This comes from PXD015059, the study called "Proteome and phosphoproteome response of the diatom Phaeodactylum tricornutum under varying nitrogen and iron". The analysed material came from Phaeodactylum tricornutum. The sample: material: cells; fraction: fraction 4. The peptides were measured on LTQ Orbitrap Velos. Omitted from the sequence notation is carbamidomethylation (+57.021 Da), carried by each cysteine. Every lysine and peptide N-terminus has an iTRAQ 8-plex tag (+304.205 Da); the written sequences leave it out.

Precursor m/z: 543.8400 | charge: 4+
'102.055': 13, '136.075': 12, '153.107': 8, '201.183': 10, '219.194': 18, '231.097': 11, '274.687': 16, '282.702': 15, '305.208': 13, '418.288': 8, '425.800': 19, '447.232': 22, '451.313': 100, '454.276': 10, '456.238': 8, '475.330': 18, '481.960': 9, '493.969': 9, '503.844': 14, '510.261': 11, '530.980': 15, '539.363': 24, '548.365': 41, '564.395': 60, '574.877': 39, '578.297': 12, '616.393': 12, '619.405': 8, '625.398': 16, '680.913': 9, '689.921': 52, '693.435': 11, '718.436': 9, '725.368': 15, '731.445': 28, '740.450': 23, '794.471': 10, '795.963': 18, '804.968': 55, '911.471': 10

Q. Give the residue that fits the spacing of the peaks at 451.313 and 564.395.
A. A difference of 113.082 is observed; it matches leucine or isoleucine (L/I), residue mass 113.084.

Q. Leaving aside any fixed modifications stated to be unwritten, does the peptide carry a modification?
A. Negative.

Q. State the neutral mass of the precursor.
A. Evaluating 4 × (m/z − 1.00728) gives 2171.331 Da.

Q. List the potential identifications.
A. IKVGAATETELK - 99%

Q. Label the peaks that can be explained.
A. y1+ 451.31, y2+ 564.40, y2++ 282.70, y3+ 693.44, y4+ 794.47, b1+ 418.29, b2++ 425.80, b3++ 475.33, b4++ 503.84, b5++ 539.36, b6++ 574.88, b7++ 625.40, b8++ 689.92, b9++ 740.45, b10++ 804.97, b7-H2O++ 616.39, b8-H2O++ 680.91, b9-H2O++ 731.45, b10-H2O++ 795.96, internal-TE 231.10, imm E 102.06, intact tag 305.21